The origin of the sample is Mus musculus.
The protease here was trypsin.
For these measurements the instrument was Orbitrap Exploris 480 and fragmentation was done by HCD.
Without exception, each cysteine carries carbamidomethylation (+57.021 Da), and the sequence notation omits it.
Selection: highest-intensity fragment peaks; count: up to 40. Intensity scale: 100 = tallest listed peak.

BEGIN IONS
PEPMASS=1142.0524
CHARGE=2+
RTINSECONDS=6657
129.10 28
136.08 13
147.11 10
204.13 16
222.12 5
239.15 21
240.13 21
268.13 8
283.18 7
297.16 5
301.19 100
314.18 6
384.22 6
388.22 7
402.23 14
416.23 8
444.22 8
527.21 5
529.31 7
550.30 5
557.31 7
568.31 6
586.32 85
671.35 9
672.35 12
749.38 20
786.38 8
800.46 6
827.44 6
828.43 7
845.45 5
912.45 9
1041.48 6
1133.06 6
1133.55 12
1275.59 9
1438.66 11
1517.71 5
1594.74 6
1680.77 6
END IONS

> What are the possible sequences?
QKGFLDGVYSFEYYPSTPGK (almost certain, 99%)

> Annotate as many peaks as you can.
129.10: y1-H2O, 136.08: immonium Y, 147.11: y1, 204.13: y2, 239.15: b2-H2O, 240.13: b2-NH3, 283.18: y3-H2O, 297.16: b3-NH3, 301.19: y3, 314.18: b3, 384.22: y4-H2O, 402.23: y4, 444.22: b4-NH3, 527.21: internal-YSFE, 557.31: b5-NH3, 568.31: y6-H2O, 586.32: y6, 671.35: b6-H2O, 749.38: y7, 827.44: b8-H2O, 845.45: b8, 912.45: y8, 1041.48: y9, 1133.55: prec-NH3++, 1275.59: y11, 1438.66: y12, 1517.71: b13-NH3, 1594.74: y14